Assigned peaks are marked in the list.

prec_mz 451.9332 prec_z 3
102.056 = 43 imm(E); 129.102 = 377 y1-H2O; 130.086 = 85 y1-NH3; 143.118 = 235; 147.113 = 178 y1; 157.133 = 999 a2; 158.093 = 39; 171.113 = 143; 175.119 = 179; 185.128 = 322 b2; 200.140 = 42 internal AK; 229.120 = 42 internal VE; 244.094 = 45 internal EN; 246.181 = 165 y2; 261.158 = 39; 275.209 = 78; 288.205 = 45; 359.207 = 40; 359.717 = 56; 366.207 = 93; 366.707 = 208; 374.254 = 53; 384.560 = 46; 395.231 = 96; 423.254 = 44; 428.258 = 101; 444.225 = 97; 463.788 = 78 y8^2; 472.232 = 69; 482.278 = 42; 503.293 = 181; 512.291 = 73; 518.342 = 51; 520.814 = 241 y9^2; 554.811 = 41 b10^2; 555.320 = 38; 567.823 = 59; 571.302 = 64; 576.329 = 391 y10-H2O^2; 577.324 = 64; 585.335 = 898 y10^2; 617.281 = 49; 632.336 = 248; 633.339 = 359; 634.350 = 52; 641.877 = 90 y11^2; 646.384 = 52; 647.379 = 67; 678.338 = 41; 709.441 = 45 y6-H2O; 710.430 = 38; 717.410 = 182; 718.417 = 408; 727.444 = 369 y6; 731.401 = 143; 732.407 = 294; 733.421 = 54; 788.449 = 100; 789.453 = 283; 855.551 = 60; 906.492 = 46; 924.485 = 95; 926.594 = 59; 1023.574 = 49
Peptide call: AIENAKPRVEVK
Probability: 99%
Formula: C59H104N18O18
Precursor mass error: +0.1 ppm
Bonds covered: 7 of 11
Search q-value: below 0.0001
Source protein: Small ribosomal subunit protein uS7 (rpsG, B2UMU3)
Position in protein: 66-77
Species: Akkermansia muciniphila
Measured neutral mass: 1352.778 Da
Order taken from the database: A5-K6, P7-E10
Probably co-isolated: GLVEEAKR [z=2] - 171.113 = b2, 175.119 = y1, 374.254 = y3, 503.293 = y4, 632.336 = y5, 731.401 = y6

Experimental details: Organism: Akkermansia muciniphila ATCC BAA-835. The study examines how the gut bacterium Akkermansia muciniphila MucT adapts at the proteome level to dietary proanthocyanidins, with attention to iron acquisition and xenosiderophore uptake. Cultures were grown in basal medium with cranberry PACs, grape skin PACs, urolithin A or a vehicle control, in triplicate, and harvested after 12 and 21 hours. Experimental condition: strain: MucT (ATCC BAA-835); material: cells; medium: basal medium; treatment: vehicle control; time: 21 h. Digestion protease: trypsin. Spectra were acquired by HCD fragmentation; the instrument was Orbitrap Exploris 480.